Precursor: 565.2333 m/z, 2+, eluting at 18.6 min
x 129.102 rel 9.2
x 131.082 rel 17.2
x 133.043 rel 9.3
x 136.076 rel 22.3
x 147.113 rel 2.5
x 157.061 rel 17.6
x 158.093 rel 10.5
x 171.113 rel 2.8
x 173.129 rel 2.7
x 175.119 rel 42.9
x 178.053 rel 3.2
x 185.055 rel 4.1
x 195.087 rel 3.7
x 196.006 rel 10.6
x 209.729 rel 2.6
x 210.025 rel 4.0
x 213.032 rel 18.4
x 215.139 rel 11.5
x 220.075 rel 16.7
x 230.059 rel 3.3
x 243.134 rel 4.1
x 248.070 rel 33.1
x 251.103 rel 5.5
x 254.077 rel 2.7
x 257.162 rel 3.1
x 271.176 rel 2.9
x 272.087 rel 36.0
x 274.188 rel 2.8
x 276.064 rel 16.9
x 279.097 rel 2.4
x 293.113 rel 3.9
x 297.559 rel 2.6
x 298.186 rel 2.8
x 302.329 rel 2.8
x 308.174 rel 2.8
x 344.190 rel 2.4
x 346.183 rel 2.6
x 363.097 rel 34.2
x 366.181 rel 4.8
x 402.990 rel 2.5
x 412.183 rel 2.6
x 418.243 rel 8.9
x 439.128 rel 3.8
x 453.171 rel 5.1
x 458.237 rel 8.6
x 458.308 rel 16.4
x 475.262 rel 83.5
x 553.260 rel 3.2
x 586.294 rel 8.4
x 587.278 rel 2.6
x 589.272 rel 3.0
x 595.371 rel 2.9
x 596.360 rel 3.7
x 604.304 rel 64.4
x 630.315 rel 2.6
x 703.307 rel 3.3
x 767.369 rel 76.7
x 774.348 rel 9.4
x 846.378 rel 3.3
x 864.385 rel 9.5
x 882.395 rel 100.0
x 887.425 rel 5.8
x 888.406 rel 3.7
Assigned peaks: 175.119 = y1 | 274.188 = y2 | 418.243 = y4 | 475.262 = y5 | 604.304 = y6 | 767.369 = y7 | 882.395 = y8 | 248.070 = b2 | 363.097 = b3 | 158.093 = y1-NH3 | 257.162 = y2-NH3 | 344.190 = y3-NH3 | 458.237 = y5-NH3 | 586.294 = y6-H2O | 587.278 = y6-NH3 | 864.385 = y8-H2O | 230.059 = b2-H2O | 220.075 = a2 | 251.103 = int DY-CO | 276.064 = int C[Carbamidomethyl]D | 279.097 = int DY | 293.113 = int YE | 439.128 = int C[Carbamidomethyl]DY | 133.043 = imm C(cam) | 136.076 = imm Y
Best candidate: SC[Carbamidomethyl]DYEGGSVR
Probability: 0.99
Could also be: -
Calculated mass: 1128.4506 Da
Precursor error: +1.3 ppm
Matched intensity: 70%
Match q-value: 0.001
Protein's organism: Mus musculus

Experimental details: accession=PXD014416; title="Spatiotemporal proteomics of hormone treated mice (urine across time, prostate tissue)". This one is from Mus musculus. Sample details: material: urine; treatment: untreated (before hormone pellet); time: 0 weeks. Protein digestion was performed with trypsin. Acquisition: HCD on Q Exactive.